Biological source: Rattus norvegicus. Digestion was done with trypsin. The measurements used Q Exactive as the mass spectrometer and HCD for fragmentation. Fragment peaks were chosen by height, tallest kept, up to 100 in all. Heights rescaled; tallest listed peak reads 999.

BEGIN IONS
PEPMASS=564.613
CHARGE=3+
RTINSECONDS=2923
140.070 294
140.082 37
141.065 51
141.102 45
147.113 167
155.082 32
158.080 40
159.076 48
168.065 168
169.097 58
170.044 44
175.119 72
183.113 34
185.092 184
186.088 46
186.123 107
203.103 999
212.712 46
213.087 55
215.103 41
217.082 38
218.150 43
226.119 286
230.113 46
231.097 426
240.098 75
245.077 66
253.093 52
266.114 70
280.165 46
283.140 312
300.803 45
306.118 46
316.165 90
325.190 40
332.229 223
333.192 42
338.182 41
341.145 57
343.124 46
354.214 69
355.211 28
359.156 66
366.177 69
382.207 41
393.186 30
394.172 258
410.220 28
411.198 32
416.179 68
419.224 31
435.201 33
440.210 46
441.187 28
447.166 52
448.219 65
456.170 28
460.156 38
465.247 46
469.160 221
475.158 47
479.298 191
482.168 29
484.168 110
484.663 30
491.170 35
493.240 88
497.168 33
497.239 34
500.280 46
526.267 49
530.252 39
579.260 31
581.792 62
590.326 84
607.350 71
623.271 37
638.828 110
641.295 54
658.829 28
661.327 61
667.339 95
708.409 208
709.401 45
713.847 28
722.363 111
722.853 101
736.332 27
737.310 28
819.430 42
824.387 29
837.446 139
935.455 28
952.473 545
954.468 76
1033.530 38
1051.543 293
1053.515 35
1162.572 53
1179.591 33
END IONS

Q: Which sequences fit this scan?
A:
#1 TEQGPQVDETQFK[Carbamidomethyl]K - probable

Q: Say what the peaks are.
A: 147.113 y1, 332.229 y2, 479.298 y3, 607.350 y4, 708.409 y5, 837.446 y6, 419.224 y6^2, 952.473 y7, 1051.543 y8, 526.267 y8^2, 1179.591 y9, 638.828 y10^2, 667.339 y11^2, 231.097 b2, 359.156 b3, 416.179 b4, 641.295 b6, 590.326 y4-NH3, 819.430 y6-H2O, 410.220 y6-H2O^2, 935.455 y7-NH3, 1033.530 y8-H2O, 1162.572 y9-NH3, 581.792 y9-NH3^2, 658.829 y11-NH3^2, 722.363 y12-H2O^2, 722.853 y12-NH3^2, 213.087 b2-H2O, 341.145 b3-H2O, 623.271 b6-H2O, 203.103 a2, 155.082 int GP, 186.088 int QG, 215.103 int VD, 217.082 int DE-CO, 226.119 int PQ, 230.113 int TQ, 245.077 int DE, 283.140 int QGP, 333.192 int FK[Carbamidomethyl], 382.207 int GPQV, 411.198 int QGPQ, 440.210 int PQVD